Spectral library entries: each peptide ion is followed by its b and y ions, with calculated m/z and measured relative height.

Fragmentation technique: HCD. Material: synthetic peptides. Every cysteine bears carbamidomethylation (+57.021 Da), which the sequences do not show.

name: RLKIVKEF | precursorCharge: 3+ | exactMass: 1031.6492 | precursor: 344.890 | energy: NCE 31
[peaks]
738.5349=3 (b6)
610.4399=22 (b5)
522.2922=18 (y4)
511.3715=19 (b4)
434.2924=3 (b7²⁺)
423.2238=35 (y3)
398.2874=100 (b3)
369.7711=8 (b6²⁺)
295.1288=3 (y2)
270.1924=44 (b2)
256.1894=12 (b4²⁺)
166.0863=30 (y1)

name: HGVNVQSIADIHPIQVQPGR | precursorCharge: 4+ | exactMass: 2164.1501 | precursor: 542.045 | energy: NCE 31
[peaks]
1031.5745=13 (y9)
894.5156=100 (y8)
829.9523=2 (y15²⁺)
805.4259=2 (b15²⁺)
797.4628=6 (y7)
765.9230=50 (y14²⁺)
684.3787=12 (y6)
665.8649=61 (y12²⁺)
636.3282=5 (b12²⁺)
635.3260=16 (b6)
630.3464=13 (y11²⁺)
572.8329=18 (y10²⁺)
556.3202=9 (y5)
516.2909=24 (y9²⁺)
507.2674=58 (b5)
457.2518=10 (y4)
447.7614=8 (y8²⁺)
408.1990=99 (b4)
361.6826=9 (b7²⁺)
329.1932=23 (y3)
318.1666=7 (b6²⁺)
294.1561=10 (b3)
254.1373=12 (b5²⁺)
204.6031=1 (b4²⁺)
195.0876=7 (b2)
175.1190=5 (y1)

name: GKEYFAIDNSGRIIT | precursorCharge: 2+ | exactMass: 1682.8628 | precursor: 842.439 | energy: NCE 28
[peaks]
1498.7537=19 (y13)
1369.7111=42 (y12)
1206.6477=50 (y11)
1059.5793=73 (y10)
988.5422=54 (y9)
924.4462=12 (b8)
875.4581=100 (y8)
813.9279=4 (y14²⁺)
809.4192=31 (b7)
782.9095=50 (b14²⁺)
760.4312=46 (y7)
726.3675=31 (b13²⁺)
696.3351=27 (b6)
669.8255=15 (b12²⁺)
646.3882=8 (y6)
625.2980=19 (b5)
559.3562=8 (y5)
478.2296=19 (b4)
315.1663=27 (b3)
186.1237=35 (b2)

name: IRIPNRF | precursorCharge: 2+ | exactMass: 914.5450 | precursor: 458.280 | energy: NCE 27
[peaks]
802.4683=5 (y6)
646.3671=100 (y5)
594.3722=27 (b5)
533.2831=92 (y4)
401.7378=26 (y6²⁺)
383.2765=28 (b3)
375.7403=48 (b6²⁺)
270.1924=47 (b2)
166.0863=14 (y1)

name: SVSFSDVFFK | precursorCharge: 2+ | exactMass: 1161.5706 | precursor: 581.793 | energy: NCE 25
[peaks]
976.4775=100 (y8)
889.4454=14 (y7)
742.3770=20 (y6)
655.3450=4 (y5)
540.3181=2 (y4)
488.7424=4 (y8²⁺)
441.2496=3 (y3)
294.1812=3 (y2)
274.1397=6 (b3)
187.1077=38 (b2)
147.1128=2 (y1)

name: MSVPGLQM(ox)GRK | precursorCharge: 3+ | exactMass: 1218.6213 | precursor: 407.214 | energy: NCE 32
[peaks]
902.4877=11 (y8)
805.4349=15 (y7)
748.4134=5 (y6)
635.3293=11 (y5)
585.3065=2 (b6)
507.2708=6 (y4)
501.2817=3 (y9²⁺)
451.7475=100 (y8²⁺)
403.2211=9 (y7²⁺)
374.7104=3 (y6²⁺)
360.2354=6 (y3)
318.1683=2 (y5²⁺)
219.0798=14 (b2)
147.1128=5 (y1)

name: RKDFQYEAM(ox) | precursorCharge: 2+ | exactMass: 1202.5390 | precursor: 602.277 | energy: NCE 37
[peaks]
1038.5004=10 (b8)
967.4632=47 (b7)
838.4206=21 (b6)
675.3573=31 (b5)
547.2987=9 (b4)
400.2303=31 (b3)
285.2033=5 (b2)
237.0903=52 (y2)
166.0532=100 (y1)

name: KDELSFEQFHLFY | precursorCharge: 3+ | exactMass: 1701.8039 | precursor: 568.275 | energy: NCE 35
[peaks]
1124.5259=13 (b9)
983.4622=4 (y7)
977.4575=7 (b8)
854.4196=7 (y6)
849.3989=7 (b7)
761.3723=3 (b12²⁺)
726.3610=7 (y5)
720.3563=21 (b6)
687.8381=12 (b11²⁺)
631.2960=41 (b10²⁺)
579.2925=9 (y4)
573.2878=26 (b5)
492.2347=2 (y7²⁺)
486.2558=13 (b4)
373.1718=8 (b3)
329.1496=9 (y2)
287.1476=1 (b5²⁺)
244.1292=11 (b2)
182.0812=100 (y1)

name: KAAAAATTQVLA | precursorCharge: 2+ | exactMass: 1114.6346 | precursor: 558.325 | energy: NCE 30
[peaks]
1026.5942=1 (b11)
913.5101=100 (b10)
814.4418=71 (b9)
686.3832=8 (b8)
585.3355=10 (b7)
513.8007=2 (b11²⁺)
484.2878=14 (b6)
457.2587=18 (b10²⁺)
413.2507=14 (b5)
407.7245=25 (b9²⁺)
343.6952=3 (b8²⁺)
342.2136=10 (b4)
302.2074=3 (y3)
293.1714=1 (b7²⁺)
271.1765=2 (b3)
203.1390=67 (y2)
200.1394=10 (b2)

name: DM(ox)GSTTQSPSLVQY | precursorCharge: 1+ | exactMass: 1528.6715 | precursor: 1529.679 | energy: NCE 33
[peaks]
1220.5464=4 (b12)
1121.4779=6 (b11)
1008.3939=4 (b10)
921.4677=2 (y8)
921.3618=1 (b9)
824.3091=33 (b8)
793.4091=23 (y7)
737.2770=18 (b7)
706.3770=100 (y6)
609.3243=2 (y5)
609.2184=15 (b6)
522.2922=3 (y4)
508.1708=7 (b5)
409.2082=19 (y3)
407.1231=19 (b4)
320.0911=19 (b3)
310.1397=27 (y2)
263.0696=17 (b2)

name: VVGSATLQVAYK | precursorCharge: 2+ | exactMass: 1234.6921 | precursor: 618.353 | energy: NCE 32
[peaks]
1136.6310=7 (y11)
1037.5626=100 (y10)
980.5411=10 (y9)
893.5091=15 (y8)
822.4720=24 (y7)
756.4250=1 (b8)
721.4243=15 (y6)
608.3402=15 (y5)
568.8192=1 (y11²⁺)
480.2816=19 (y4)
447.2582=2 (y8²⁺)
414.2347=4 (b5)
381.2133=19 (y3)
343.1976=8 (b4)
310.1761=13 (y2)
256.1656=12 (b3)
199.1441=67 (b2)
147.1128=8 (y1)